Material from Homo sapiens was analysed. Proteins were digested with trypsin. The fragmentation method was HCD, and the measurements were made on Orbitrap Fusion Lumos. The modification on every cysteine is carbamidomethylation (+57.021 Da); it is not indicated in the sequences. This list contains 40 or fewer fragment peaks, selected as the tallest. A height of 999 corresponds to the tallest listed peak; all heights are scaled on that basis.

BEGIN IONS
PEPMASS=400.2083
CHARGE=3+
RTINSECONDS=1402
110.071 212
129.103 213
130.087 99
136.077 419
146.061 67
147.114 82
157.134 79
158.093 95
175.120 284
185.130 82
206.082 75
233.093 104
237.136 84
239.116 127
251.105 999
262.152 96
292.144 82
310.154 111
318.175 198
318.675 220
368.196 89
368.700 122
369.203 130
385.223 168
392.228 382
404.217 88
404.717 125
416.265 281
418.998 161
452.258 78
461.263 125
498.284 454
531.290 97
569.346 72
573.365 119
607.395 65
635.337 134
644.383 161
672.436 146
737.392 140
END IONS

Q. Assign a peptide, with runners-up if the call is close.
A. DYLATHVHSR
How sure: almost certain, 99%

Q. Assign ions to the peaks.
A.
mz,ion
175.120,y1
262.152,y2
498.284,y4
635.337,y5
318.175,y5++
368.700,y6++
404.217,y7++
158.093,y1-NH3
251.105,a2
157.134,internal-LA-CO
185.130,internal-LA
237.136,internal-HV
239.116,internal-TH
292.144,internal-ATH-H2O
310.154,internal-ATH
110.071,immonium H
136.077,immonium Y